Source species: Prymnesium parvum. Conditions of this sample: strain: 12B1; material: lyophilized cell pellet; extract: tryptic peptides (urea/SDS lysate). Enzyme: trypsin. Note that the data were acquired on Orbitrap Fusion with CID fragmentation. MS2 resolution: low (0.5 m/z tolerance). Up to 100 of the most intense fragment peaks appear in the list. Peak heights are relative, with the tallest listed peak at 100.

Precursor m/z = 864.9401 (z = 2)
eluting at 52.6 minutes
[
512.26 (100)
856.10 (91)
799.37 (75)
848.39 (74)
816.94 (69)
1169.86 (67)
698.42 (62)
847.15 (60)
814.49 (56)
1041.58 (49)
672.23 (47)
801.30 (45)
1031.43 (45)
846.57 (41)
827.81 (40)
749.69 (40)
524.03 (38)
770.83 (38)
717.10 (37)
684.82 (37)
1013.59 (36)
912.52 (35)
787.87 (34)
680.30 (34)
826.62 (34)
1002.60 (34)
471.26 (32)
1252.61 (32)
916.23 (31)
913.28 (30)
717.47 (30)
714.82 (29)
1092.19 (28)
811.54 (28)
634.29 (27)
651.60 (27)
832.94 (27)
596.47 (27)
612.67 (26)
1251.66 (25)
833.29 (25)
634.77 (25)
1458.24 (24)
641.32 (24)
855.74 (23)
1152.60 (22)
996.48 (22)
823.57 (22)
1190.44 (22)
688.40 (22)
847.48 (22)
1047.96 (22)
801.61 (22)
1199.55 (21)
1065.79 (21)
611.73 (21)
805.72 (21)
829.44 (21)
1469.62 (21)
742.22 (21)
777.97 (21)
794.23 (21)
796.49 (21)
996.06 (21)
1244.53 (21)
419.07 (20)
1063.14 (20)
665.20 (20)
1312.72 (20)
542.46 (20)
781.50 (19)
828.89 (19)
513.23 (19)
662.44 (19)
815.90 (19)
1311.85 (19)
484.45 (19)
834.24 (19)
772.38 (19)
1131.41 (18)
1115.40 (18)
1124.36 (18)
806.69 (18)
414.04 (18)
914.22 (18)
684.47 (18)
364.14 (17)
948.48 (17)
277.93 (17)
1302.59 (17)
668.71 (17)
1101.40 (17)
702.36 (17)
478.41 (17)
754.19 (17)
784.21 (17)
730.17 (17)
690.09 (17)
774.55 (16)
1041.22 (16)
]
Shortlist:
- ATSSAAAQELTSVHTVR	0.99
Bond coverage: 7 of 16
Protein match: PDZ domain-containing protein (AB1Y20_016815, A0AB34ICC3)
Position in protein: 472-488
Protein's organism: Prymnesium parvum
Measured neutral mass: 1727.866 Da
Residues the ladder does not order: T2-S3, S4-Q8, S12-V13, H14-R17
Fragment annotation:
- 512.26: y4
- 698.42: y6 +SV
- 799.37: y7 +T
- 912.52: y8 +L
- 1041.58: y9 +E
- 1469.62: y14
- 829.44: y16++ +TS
- 688.40: b8
- 1031.43: b11 +ELT
- 1152.60: y10-NH3
- 471.26: b6-H2O
- 1199.55: b13-H2O
- 856.10: parent-H2O++
- 513.23: y4 iso1